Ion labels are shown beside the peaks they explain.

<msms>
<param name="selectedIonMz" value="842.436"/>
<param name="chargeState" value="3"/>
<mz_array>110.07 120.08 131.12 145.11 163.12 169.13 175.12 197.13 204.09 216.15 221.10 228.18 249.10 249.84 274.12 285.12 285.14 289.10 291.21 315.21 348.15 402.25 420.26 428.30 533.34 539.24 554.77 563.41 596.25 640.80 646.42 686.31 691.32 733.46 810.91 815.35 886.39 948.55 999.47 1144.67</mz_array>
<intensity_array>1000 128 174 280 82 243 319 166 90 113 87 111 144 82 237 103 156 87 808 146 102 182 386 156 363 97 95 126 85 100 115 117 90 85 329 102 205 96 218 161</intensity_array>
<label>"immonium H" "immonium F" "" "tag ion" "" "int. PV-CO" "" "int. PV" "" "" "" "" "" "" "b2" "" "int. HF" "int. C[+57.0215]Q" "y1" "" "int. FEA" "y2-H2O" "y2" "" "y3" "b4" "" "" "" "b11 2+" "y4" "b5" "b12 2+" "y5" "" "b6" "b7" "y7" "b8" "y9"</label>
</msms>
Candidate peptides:
- LC[+57.0215]QHFEALHSGTPVTNSLLEK[+144.1021] (confidence 99%)
PTMs: carbamidomethylation on C2 and an iTRAQ 4-plex tag on K21
Formula: C108[13C]3H177N30[15N]O34S
Calculated monoisotopic mass: 2524.2866 Da
Share of listed intensity explained: 71%
Bonds covered: 14 of 20
Taxon: Mus musculus
Observed mass: 2524.286 Da
Residues whose order the peaks leave open: L1-C2, Q3-H4, H9-G11, P13-V14, T15-N16

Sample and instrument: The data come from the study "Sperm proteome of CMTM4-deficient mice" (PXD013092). Sample organism: Mus musculus. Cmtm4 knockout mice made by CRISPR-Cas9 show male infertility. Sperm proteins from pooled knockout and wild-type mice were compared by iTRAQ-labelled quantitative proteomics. Sample details: material: sperm; itraq mix: Cmtm4 knockout and wild type. Proteins were subjected to digestion with trypsin. The experiment used Q Exactive as its mass spectrometer.